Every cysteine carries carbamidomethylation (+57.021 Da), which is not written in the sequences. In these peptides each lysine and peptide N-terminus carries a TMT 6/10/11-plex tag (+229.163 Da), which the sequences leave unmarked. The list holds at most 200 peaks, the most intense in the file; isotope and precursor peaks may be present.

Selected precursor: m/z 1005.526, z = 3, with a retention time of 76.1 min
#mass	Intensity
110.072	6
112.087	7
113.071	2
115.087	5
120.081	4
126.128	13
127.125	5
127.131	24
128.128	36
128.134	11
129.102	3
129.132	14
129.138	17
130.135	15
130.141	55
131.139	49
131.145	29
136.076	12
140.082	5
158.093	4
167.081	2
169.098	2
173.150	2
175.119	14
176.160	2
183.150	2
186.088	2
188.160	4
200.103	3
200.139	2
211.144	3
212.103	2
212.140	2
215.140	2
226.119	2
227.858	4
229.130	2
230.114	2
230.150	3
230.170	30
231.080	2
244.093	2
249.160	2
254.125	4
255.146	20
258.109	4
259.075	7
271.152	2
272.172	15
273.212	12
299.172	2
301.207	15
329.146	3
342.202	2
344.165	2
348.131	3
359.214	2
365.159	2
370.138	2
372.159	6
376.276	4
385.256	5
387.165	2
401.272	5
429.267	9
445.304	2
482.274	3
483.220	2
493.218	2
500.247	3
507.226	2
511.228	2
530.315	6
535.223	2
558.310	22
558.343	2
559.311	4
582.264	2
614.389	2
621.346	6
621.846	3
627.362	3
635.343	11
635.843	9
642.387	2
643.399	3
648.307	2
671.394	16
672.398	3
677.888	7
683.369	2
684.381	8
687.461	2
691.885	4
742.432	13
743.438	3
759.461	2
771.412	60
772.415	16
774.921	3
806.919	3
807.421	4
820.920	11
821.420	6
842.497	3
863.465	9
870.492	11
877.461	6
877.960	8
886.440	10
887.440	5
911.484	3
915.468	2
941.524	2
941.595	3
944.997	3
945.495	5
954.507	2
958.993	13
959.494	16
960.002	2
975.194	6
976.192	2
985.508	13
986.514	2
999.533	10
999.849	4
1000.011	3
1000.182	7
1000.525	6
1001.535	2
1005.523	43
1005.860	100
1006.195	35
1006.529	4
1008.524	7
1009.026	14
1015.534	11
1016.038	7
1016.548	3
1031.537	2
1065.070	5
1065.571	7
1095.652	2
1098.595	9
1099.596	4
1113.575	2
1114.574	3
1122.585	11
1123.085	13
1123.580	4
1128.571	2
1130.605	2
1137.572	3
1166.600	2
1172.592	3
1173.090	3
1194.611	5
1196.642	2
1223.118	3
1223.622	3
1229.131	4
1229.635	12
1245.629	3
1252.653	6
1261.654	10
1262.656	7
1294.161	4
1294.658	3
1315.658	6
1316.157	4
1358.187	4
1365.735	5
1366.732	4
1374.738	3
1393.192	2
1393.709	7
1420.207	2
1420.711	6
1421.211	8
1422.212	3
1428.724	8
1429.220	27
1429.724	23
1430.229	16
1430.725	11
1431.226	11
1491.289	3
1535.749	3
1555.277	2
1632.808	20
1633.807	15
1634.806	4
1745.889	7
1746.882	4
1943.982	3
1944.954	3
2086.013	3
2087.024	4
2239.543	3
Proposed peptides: unassigned
Measured neutral mass: 3013.556 Da

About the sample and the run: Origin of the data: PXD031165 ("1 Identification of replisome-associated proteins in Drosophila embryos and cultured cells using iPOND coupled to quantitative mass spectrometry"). Organism of origin: Drosophila melanogaster. Experimental condition: extract: iPOND streptavidin pull-down of EdU-labelled nascent chromatin; multiplexed conditions: EdU pulse and thymidine chase replicates. The digest was prepared with trypsin. Dissociation method: HCD.